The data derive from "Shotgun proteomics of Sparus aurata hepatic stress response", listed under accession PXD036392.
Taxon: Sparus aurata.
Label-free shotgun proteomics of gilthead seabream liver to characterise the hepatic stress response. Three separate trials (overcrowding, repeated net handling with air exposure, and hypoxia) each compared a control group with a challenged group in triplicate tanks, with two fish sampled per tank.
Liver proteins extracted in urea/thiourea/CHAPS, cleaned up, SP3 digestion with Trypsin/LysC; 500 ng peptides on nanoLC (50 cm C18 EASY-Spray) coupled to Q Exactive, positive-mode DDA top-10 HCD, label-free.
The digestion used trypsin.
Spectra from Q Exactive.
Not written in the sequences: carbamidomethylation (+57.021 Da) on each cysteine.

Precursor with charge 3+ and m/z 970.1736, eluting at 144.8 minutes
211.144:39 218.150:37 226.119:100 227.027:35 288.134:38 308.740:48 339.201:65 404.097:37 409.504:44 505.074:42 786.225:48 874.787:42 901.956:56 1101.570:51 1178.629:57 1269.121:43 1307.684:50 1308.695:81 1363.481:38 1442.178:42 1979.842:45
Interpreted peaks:
218.150,y_2
1178.629,y_12
1307.684,y_13
211.144,b_2
339.201,b_3
Putative IDs:
1. LPQLENLDLSNNHLEAITADAFSALAK, 60%
Measured neutral mass: 2907.499 Da